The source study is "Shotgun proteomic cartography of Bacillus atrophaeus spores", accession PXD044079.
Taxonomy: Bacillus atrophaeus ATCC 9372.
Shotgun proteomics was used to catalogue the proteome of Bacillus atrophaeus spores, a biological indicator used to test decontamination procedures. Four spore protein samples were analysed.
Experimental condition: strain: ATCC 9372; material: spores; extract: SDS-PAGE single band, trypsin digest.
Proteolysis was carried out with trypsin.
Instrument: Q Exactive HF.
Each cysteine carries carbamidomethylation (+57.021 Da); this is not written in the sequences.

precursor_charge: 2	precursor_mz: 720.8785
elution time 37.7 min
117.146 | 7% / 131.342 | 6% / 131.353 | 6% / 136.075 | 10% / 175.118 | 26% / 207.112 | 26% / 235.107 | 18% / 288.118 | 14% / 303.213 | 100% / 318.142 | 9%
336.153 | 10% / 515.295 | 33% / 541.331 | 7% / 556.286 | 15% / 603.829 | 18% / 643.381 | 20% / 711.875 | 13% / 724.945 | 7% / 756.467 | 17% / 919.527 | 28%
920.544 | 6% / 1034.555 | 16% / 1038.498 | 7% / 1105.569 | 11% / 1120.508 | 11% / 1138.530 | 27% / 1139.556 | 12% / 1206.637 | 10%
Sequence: AYTADYLKPDKR
Match confidence: 0.99
Mods: none
Molecular formula: C65H101N17O20
Error: +1.1 ppm
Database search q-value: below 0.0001
Protein's organism: Bacillus atrophaeus
Neutral mass: 1439.742 Da
Order not shown by the fragments: A1-Y2, P9-D10
Fragment annotation:
- 303.213: y2
- 515.295: y4
- 919.527: y7
- 1138.530: b10
- 175.118: y1
- 207.112: a2
- 643.381: y5
- 235.107: b2
- 603.829: y10(2+)
- 756.467: y6
- 1034.555: y8
- 288.118: internal TAD
- 711.875: p-H2O(2+)
- 1120.508: b10-H2O
- 1206.637: y10
- 136.075: Imm-Y
- 336.153: b3
- 318.142: b3-H2O